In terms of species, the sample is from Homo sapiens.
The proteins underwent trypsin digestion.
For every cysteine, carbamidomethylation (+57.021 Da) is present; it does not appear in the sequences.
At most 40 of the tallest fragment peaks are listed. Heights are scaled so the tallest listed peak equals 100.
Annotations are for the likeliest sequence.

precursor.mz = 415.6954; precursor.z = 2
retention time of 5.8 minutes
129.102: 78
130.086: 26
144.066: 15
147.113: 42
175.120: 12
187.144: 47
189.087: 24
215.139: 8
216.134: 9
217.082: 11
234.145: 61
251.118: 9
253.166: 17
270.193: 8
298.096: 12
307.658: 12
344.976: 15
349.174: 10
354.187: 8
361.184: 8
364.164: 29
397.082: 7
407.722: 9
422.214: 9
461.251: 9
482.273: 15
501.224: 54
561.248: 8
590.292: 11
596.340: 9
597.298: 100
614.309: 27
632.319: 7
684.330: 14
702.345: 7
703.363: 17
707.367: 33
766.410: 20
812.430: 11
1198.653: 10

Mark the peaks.
mz,ion
129.102,y1-H2O
130.086,y1-NH3
147.113,y1
189.087,a2
217.082,b2
251.118,y4^2
307.658,y5^2
349.174,y6-H2O^2
364.164,y3
501.224,y4
614.309,y5

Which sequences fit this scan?
* DTIHCGK | 0.98

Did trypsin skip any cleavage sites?
Missed cleavages: none.

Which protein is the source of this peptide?
Zinc finger protein 185 (ZNF185, O15231), residues 677 to 683.

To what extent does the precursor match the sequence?
The error is +1.2 ppm, given a calculated m/z of 415.6949.